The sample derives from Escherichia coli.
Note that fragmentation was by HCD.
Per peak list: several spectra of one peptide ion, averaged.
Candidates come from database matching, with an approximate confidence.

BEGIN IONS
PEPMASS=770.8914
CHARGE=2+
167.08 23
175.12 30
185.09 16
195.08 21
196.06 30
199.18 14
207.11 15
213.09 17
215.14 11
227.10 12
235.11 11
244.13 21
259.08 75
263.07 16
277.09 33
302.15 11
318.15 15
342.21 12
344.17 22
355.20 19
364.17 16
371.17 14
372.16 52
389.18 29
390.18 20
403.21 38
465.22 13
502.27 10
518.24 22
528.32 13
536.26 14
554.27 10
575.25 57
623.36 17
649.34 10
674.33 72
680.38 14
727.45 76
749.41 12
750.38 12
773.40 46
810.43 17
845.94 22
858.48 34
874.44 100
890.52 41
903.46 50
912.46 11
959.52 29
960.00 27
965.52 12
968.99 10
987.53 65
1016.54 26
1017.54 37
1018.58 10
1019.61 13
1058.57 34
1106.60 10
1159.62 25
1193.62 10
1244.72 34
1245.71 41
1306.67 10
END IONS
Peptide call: FSFTALTVVGDGNGR
Estimated probability: 0.99
Lower-ranked matches: -
Chemical formula: C68H105N19O22 | Theoretical neutral mass: 1539.7682 Da | Backbone bonds with an ion: 11 of 14 | From protein: Small ribosomal subunit protein uS5 (rpsE, P0A7W1) | Organism: Escherichia coli
Assigned peaks:
| m/z | ion |
|---|---|
| 874.44 | y9 |
| 674.33 | y7 |
| 987.53 | y10 |
| 575.25 | y6 |
| 773.40 | y8 |
| 403.21 | y4 |
| 1058.57 | y11 |
| 175.12 | y1 |
| 1159.62 | y12 |
| 518.24 | y5 |
| 364.17 | b3-18 |
| 207.11 | a2 |
| 536.26 | b5-18 |
| 465.22 | b4-18 |
| 750.38 | b7-18 |
| 235.11 | b2 |
| 649.34 | b6-18 |
| 554.27 | b5 |